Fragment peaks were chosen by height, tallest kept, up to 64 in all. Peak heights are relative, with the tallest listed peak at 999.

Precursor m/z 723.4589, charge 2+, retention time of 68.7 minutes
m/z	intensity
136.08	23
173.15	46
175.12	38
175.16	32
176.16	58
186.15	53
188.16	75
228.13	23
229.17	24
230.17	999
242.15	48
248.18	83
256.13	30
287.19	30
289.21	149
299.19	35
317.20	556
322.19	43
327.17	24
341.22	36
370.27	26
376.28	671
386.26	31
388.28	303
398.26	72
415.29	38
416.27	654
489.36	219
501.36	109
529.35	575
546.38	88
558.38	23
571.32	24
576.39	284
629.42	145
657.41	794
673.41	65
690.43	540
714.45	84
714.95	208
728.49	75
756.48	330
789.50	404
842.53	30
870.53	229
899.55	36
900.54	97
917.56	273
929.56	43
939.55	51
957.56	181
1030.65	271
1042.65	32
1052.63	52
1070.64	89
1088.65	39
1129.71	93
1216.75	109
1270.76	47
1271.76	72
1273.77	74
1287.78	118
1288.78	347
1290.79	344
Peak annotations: 376.28 = y1 | 489.36 = y2 | 576.39 = y3 | 690.43 = y4 | 789.50 = y5 | 917.56 = y6 | 1030.65 = y7 | 1129.71 = y8 | 317.20 = b1 | 416.27 = b2 | 529.35 = b3 | 657.41 = b4 | 756.48 = b5 | 870.53 = b6 | 957.56 = b7 | 1070.64 = b8 | 558.38 = y3-H2O | 673.41 = y4-NH3 | 899.55 = y6-H2O | 900.54 = y6-NH3 | 398.26 = b2-H2O | 939.55 = b7-H2O | 1052.63 = b8-H2O | 289.21 = a1 | 388.28 = a2 | 501.36 = a3 | 629.42 = a4 | 728.49 = a5 | 842.53 = a6 | 929.56 = a7 | 1042.65 = a8 | 714.45 = precursor-H2O^2 | 714.95 = precursor-NH3^2 | 228.13 = int(QV) | 242.15 = int(LQ) | 341.22 = int(VLQ) | 230.17 = tag ion
Top hit: [TMT6plex]-SVLQVNSLK[TMT6plex] - high
Modifications: a TMT 6/10/11-plex tag on the N-terminus and a TMT 6/10/11-plex tag on K9
Formula: C59[13C]8H118N14[15N]2O18
Monoisotopic mass: 1444.9019 Da
Error: +0.9 ppm
Share of listed intensity explained: 82%
Stretches of unproven order: none

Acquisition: Organism of origin: Drosophila melanogaster. Sample conditions: run type: fraction series; strain: w1118; material: thorax (skeletal muscle), male; mixed conditions: age 1 week and 8 weeks; fraction: 8. Protease: trypsin. Fragmentation was carried out by HCD, with Orbitrap Fusion as the instrument.